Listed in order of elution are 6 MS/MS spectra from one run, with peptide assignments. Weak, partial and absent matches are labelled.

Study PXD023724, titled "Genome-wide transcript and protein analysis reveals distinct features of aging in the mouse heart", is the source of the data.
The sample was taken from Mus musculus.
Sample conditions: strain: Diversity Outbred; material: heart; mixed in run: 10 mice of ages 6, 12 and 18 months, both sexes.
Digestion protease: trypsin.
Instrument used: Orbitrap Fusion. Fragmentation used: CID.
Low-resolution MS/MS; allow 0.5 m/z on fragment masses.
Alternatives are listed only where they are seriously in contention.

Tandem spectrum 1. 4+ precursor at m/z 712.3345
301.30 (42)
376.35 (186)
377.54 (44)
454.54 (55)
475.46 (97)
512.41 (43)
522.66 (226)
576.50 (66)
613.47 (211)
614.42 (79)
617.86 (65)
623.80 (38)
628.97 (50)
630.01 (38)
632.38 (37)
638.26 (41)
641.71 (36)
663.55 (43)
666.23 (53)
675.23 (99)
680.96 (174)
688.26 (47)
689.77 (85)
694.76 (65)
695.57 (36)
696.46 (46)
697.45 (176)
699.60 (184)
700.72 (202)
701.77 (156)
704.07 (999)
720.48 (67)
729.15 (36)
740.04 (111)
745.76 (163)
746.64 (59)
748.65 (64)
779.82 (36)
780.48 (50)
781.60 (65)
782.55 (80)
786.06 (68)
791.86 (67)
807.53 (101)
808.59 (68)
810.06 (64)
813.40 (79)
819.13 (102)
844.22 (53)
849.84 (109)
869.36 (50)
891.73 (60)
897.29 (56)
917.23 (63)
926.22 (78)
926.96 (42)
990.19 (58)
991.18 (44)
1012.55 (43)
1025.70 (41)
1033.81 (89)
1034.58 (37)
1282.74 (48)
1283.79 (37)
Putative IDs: none found

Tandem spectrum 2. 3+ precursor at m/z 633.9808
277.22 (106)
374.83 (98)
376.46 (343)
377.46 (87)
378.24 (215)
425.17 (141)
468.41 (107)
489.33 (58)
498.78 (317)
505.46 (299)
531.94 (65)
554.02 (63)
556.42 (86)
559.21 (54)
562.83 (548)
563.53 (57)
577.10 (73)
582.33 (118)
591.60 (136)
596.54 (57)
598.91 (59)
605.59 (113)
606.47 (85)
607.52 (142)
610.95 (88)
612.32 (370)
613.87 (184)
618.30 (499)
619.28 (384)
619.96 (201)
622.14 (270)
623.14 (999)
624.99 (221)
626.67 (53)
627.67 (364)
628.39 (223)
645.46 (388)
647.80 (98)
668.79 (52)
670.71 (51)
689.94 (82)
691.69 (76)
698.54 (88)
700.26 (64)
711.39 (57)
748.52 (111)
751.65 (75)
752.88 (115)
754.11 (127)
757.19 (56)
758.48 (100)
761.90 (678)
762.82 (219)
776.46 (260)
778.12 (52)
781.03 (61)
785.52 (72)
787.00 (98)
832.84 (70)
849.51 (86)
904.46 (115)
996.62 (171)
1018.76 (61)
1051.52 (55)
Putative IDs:
  FETPGIMQFTNEEK(tmt): confident, 99%
Fragment ions: 277.22: b2; 374.83: y4^2+; 376.46: y1; 377.46: y1 iso1; 378.24: b3; 498.78: y6^2+; 505.46: y2; 554.02: y7-H2O^2+; 562.83: y7^2+; 577.10: b10^2+; 624.99: b11-H2O^2+; 645.46: b6; 698.54: b12^2+; 748.52: y4; 754.11: b13-H2O^2+; 758.48: b7-H2O; 761.90: y11^2+; 776.46: b7; 849.51: y5; 904.46: b8; 996.62: y6; 1051.52: b9

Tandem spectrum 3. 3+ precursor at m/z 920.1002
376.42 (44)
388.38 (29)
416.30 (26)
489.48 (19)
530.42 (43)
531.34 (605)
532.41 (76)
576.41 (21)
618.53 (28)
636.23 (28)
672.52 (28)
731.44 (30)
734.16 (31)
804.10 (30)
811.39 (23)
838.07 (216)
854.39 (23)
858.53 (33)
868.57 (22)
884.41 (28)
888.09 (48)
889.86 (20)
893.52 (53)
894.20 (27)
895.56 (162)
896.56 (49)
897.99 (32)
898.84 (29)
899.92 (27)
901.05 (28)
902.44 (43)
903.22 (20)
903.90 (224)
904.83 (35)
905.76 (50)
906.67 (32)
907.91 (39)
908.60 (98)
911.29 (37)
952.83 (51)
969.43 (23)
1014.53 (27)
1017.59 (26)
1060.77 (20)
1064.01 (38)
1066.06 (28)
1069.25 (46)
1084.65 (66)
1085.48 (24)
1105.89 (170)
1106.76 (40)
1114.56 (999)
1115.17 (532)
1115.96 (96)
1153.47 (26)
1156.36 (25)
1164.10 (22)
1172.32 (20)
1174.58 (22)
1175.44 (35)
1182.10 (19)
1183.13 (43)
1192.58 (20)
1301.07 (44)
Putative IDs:
  (tmt)-WDPPEDDGGC(cam)EIQNYILEK(tmt) with a sodium ion in place of a proton (+21.982 Da); the site is not settled: fairly confident, 90%
Fragment ions: 376.42: y1; 388.38: a1; 416.30: b1; 531.34: b2; 532.41: b2 iso1; 618.53: y3; 838.07: y12^2+; 854.39: b5; 895.56: y13^2+; 969.43: b6; 1014.53: b15^2+; 1017.59: y15^2+; 1066.06: y16^2+; 1084.65: b7; 1085.48: b7 iso1; 1105.89: y17-H2O^2+; 1114.56: y17^2+; 1172.32: y18^2+

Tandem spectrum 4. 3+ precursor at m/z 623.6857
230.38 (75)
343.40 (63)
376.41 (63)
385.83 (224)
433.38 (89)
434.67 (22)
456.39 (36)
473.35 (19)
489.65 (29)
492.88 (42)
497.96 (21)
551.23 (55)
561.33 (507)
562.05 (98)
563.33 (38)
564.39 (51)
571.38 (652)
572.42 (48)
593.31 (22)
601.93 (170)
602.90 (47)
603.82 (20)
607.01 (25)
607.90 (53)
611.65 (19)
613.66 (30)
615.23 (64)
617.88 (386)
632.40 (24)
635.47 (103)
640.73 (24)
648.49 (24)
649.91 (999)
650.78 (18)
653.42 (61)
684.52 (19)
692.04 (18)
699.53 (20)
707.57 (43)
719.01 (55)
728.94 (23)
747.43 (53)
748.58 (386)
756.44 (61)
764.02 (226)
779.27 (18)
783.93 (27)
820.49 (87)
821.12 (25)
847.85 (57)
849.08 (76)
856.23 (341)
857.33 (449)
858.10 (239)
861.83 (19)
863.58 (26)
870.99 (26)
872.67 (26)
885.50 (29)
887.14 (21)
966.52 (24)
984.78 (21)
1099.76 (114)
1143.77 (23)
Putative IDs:
  (tmt)-ILDISNVDLAMGK(tmt), carrying a sodium ion in place of a proton (+21.982 Da) at an undetermined site: fairly confident, 90%
Fragment ions: 343.40: b1; 376.41: y1; 433.38: y2; 456.39: b2; 561.33: b8^2+; 564.39: y3; 571.38: b3; 572.42: b3 iso1; 593.31: y9^2+; 635.47: y4; 649.91: y10^2+; 653.42: b10^2+; 684.52: b4; 707.57: y11^2+; 719.01: b11^2+; 748.58: y5; 764.02: y12^2+

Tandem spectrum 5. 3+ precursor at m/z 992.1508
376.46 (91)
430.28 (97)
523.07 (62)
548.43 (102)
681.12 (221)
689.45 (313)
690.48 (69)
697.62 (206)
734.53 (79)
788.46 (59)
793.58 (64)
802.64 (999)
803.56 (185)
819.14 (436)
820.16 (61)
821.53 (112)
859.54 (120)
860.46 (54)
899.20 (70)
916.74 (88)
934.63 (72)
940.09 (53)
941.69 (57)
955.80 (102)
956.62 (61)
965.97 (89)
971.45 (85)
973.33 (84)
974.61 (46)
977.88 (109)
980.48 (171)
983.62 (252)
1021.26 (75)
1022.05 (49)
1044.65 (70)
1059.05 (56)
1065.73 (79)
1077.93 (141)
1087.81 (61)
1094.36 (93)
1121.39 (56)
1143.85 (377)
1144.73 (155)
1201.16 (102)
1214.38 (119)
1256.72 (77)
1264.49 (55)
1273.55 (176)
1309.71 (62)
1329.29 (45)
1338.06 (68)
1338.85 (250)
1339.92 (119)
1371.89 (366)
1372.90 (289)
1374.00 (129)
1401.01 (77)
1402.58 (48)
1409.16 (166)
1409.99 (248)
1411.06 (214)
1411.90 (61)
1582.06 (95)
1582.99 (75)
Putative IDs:
  (tmt)-AEGSDVANAVLDGADC(cam)IMLSGETAK(tmt) with a sodium ion in place of a proton (+21.982 Da) (unlocalised): fairly confident, 90%
Fragment ions: 376.46: y1; 430.28: b2; 548.43: y3; 689.45: b5; 690.48: b5 iso1; 734.53: y5; 788.46: b6; 793.58: y13-H2O^2+; 802.64: y13^2+; 819.14: b15^2+; 821.53: y6; 859.54: b7; 860.46: b7 iso1; 899.20: b16^2+; 916.74: y15^2+; 934.63: y7; 955.80: b17^2+; 965.97: y16^2+; 1021.26: b18^2+; 1044.65: b9; 1065.73: y8; 1077.93: b19^2+; 1094.36: y19^2+; 1121.39: b20^2+; 1143.85: y20^2+; 1201.16: y21^2+; 1214.38: b22^2+; 1256.72: b11; 1273.55: y23^2+; 1338.85: y10; 1339.92: y10 iso1; 1371.89: b12; 1372.90: b12 iso1

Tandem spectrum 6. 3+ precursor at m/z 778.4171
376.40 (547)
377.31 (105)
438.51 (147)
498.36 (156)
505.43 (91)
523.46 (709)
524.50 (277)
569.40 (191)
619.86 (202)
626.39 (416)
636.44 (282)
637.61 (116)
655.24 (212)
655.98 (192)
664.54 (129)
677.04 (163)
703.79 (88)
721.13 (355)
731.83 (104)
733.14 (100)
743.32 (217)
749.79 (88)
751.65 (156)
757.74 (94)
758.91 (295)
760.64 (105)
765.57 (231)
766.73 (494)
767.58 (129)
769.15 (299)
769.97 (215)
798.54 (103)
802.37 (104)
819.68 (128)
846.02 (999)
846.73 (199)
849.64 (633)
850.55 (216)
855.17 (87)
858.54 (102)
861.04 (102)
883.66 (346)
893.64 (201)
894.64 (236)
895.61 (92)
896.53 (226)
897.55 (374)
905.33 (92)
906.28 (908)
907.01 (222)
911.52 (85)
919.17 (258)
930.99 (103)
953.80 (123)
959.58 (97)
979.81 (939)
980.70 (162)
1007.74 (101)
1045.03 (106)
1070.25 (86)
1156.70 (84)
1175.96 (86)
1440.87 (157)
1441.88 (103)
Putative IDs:
  (tmt)-MSSTFIGN(deam)STAIQELFK(tmt): tentative, 50%
Fragment ions: 376.40: y1; 377.31: y1 iso1; 505.43: y2-H2O; 523.46: y2; 524.50: y2 iso1; 569.40: b9-H2O^2+; 619.86: b10-H2O^2+; 636.44: b4 or y3; 664.54: b11^2+; 721.13: b12^2+; 765.57: y4; 849.64: b14^2+ or y13^2+; 893.64: y5; 896.53: b6; 906.28: b15^2+; 979.81: b16^2+; 1440.87: b12; 1441.88: b12 iso1